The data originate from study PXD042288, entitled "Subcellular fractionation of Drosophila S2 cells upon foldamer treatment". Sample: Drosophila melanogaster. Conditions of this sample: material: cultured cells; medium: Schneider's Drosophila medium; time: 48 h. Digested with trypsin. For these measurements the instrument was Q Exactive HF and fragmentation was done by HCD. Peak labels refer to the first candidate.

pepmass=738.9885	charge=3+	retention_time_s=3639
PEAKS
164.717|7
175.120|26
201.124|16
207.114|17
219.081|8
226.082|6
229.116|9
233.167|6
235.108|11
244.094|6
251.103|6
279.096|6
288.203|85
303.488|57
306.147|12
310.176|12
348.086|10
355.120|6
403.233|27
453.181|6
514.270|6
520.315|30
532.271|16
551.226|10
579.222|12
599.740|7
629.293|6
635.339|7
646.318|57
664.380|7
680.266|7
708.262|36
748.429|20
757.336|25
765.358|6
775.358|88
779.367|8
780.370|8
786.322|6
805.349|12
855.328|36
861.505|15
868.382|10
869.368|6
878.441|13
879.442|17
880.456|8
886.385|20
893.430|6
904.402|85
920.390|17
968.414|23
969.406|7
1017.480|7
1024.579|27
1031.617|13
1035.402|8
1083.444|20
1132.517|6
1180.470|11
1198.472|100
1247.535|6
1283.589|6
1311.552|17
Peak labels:
175.120,y_1
201.124,internal LD-CO
226.082,internal EN-H2O
229.116,internal LD
244.094,internal EN
251.103,a_2
279.096,b_2
288.203,y_2
403.233,y_3
514.270,y_4-H2O
532.271,y_4
551.226,a_4
579.222,b_4
599.740,b_9++
629.293,y_5-NH3
646.318,y_5
680.266,a_5
708.262,b_5
757.336,y_6-H2O
775.358,y_6
855.328,b_6
886.385,y_7-H2O
904.402,y_7
968.414,b_7
1017.480,y_8
1083.444,b_8
1132.517,y_9
1180.470,b_9-H2O
1198.472,b_9
1247.535,y_10
1311.552,b_10
Rank 1: YDYHEFLDDLEENEDIR
Probability: 0.99
Mods: none
Formula: C97H135N23O37
Intensity explained: 66%
Protein: 60S ribosomal export protein NMD3 (Nmd3, Q9UB80)
Taxon: Drosophila melanogaster